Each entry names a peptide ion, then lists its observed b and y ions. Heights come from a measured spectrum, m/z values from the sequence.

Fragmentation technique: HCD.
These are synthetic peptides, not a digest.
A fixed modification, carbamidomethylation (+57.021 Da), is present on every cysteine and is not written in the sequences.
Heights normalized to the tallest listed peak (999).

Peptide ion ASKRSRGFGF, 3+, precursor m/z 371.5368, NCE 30
159.076 20 b(2)
166.086 260 y(1)
223.108 60 y(2)
343.706 20 b(6)^2
372.217 100 b(7)^2
413.720 30 y(7)^2
445.751 50 b(8)^2
474.262 500 b(9)^2
477.767 190 y(8)^2
521.283 999 y(9)^2
670.331 20 y(6)

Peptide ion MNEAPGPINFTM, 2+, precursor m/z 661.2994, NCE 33
150.058 729 y(1)
246.091 849 b(2)
251.106 889 y(2)
375.133 979 b(3)
446.170 450 b(4)
600.245 180 b(6)
697.297 50 b(7)
722.354 90 y(6)
779.376 70 y(7)
810.381 120 b(8)
876.428 999 y(8)
924.424 210 b(9)
947.466 70 y(9)
1071.493 90 b(10)

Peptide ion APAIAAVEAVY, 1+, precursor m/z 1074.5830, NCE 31
169.097 270 b(2)
240.134 330 b(3)
281.150 20 y(2)
353.218 679 b(4)
424.255 999 b(5)
495.293 859 b(6)
594.361 470 b(7)
723.404 659 b(8)
794.441 400 b(9)
893.509 60 b(10)

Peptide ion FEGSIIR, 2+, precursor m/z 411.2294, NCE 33
175.119 360 y(1)
277.118 90 b(2)
288.203 80 y(2)
401.287 40 y(3)
488.319 70 y(4)
545.341 999 y(5)
674.383 420 y(6)

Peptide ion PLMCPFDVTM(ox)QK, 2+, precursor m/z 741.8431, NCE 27
147.113 30 y(1)
211.144 849 b(2)
275.171 50 y(2)
342.185 340 b(3)
422.207 80 y(3)
491.239 120 y(8)^2
502.215 440 b(4)
523.254 160 y(4)
571.254 210 y(9)^2
599.268 20 b(5)
622.323 150 y(5)
636.775 70 y(10)^2
693.317 40 y(11)^2
737.350 100 y(6)
746.336 40 b(6)
861.363 90 b(7)
884.418 70 y(7)
960.432 40 b(8)
981.471 999 y(8)
1061.479 20 b(9)
1141.502 350 y(9)
1272.542 330 y(10)
1336.573 10 b(11)
1385.626 50 y(11)

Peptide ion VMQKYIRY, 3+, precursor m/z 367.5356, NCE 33
182.081 210 y(1)
338.182 240 y(2)
451.266 569 y(3)
501.265 50 y(7)^2
614.330 999 y(4)
742.425 799 y(5)
870.483 180 y(6)

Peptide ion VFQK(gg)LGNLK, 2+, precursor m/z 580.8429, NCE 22
147.113 190 y(1)
247.144 480 b(2)
260.197 130 y(2)
374.240 140 y(3)
375.203 260 b(3)
431.261 529 y(4)
457.775 999 y(7)^2
531.309 939 y(8)^2
544.345 490 y(5)
617.341 280 b(4)
730.425 360 b(5)
786.483 579 y(6)
901.489 110 b(7)
914.542 869 y(7)
1014.573 190 b(8)
1061.610 70 y(8)

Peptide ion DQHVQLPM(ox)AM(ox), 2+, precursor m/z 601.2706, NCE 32
166.053 769 y(1)
237.090 639 y(2)
244.093 20 b(2)
304.643 10 b(5)^2
361.185 50 b(6)^2
381.152 609 b(3)
384.126 120 y(3)
409.711 220 b(7)^2
480.220 480 b(4)
481.179 869 y(4)
483.229 110 b(8)^2
518.748 20 b(9)^2
594.263 80 y(5)
608.279 829 b(5)
721.363 999 b(6)
818.416 60 b(7)
965.451 150 b(8)
1036.488 70 b(9)